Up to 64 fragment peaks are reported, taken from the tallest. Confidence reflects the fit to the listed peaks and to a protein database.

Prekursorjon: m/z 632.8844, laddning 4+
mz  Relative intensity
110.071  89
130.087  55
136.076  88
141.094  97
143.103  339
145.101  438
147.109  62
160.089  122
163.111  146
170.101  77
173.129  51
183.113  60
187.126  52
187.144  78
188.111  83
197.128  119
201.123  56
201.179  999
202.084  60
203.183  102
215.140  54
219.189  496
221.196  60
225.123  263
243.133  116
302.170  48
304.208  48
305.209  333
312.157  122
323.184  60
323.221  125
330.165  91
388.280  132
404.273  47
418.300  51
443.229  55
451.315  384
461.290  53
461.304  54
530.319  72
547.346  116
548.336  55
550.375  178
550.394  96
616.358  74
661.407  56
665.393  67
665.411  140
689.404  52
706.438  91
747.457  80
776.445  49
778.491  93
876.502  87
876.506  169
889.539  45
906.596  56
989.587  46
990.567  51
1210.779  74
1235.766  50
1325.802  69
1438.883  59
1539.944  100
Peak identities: {"a(2)": 215.140, "b(2)-18": 225.123, "b(2)": 243.133, "a(3)": 302.170, "intact tag": 305.209, "b(3)-18": 312.157, "b(3)": 330.165, "y(5)^3+": 404.273, "y(1)": 451.315, "y(2)": 550.394, "y(3)": 665.411, "LSNK(itraq8) internal": 747.457, "DK(itraq8)LD internal": 776.445, "y(4)": 778.491, "b(5)": 876.506, "b(6)": 989.587, "y(5)": 1210.779, "y(6)": 1325.802, "y(7)": 1438.883, "y(8)": 1539.944}
Leading candidate: (ac)-SLSNK(itraq8)LTLDK(itraq8)LDVK(itraq8)
P(correct): 90%
PTMs: acetylation on the N-terminus, an iTRAQ 8-plex tag on K5, an iTRAQ 8-plex tag on K10 and an iTRAQ 8-plex tag on K14
Molecular formula: C92[13C]21H198N27[15N]3O33
Calculated monoisotopic mass: 2527.5353 Da
Precursor mass error: -10.6 ppm
Intensity explained: 31%
Backbone bonds with an ion: 11 of 13
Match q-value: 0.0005
Organism: Mus musculus

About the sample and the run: The biological source of the sample is Mus musculus. Experimental condition: material: cultured fibroblast cells; time: 24 h treatment; medium: DMEM with 10% fetal bovine serum; mixed in run: normal NIH-3T3 and Ras-transformed NIH-3T3 cells treated with vehicle (DMSO), geldanamycin, PU-H71 or pochoxime A. The protease used was trypsin. MS used: TripleTOF 5600.